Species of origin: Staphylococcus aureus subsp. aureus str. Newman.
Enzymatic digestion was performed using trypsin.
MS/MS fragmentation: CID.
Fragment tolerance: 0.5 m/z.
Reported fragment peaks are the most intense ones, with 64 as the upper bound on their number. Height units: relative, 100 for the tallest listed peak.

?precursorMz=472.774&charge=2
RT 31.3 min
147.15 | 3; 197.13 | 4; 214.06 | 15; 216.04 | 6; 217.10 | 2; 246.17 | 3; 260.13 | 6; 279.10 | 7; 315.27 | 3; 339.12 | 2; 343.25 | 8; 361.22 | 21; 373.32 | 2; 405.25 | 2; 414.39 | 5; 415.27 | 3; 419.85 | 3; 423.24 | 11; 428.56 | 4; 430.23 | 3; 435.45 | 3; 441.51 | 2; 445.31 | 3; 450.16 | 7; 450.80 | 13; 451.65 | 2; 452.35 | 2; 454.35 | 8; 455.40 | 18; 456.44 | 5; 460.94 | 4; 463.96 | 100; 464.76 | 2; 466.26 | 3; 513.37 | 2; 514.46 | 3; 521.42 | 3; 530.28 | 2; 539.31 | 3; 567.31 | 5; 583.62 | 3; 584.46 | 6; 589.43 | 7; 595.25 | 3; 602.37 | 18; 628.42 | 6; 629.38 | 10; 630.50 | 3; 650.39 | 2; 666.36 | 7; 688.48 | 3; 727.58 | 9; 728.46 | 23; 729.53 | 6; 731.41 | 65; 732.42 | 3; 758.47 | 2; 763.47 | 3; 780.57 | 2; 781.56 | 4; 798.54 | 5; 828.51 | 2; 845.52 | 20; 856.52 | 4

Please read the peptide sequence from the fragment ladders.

With m/z 472.774 and charge 2+, the precursor has a neutral mass of 943.533 Da.

Reading the y ions from the C-terminus, with water plus a proton (19.018) as the start:
y1 147.15: +128.13 = K/Q
y2 260.13: +112.98 = L/I
y3 361.22: +101.09 = T
y5 602.37: +241.15 = a gap that could be K/Q + L/I
y6 731.41: +129.04 = E
y7 845.52: +114.11 = N
Gap from the last y ion to MH+: 99.02 = V

b ions read from the N-terminal end; the starting point is a proton (1.007):
b2 214.06: +213.05 = a gap that could be G + R, or N + V
b(n) 798.54: +584.48 = an open gap
Last b -> MH+ - H2O (whole peptide): 127.99 = K/Q

These singly charged ions give only part of the sequence: VNE{241.15}TL(K/Q). L stands for leucine or isoleucine, which have the same mass.

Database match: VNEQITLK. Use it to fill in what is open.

Gap 241.15 -> QI (241.143)
The peptide's calculated mass is 943.534 Da.

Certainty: 99%
Marked peaks: 147.15 = y1+, 197.13 = b2-NH3+, 214.06 = b2+, 260.13 = y2+, 343.25 = b3+ or y3-H2O+, 361.22 = y3+, 423.24 = y7++, 463.96 = prec-H2O++, 567.31 = b5-NH3+, 602.37 = y5+, 731.41 = y6+, 732.42 = y6+ iso1, 798.54 = b7+, 845.52 = y7+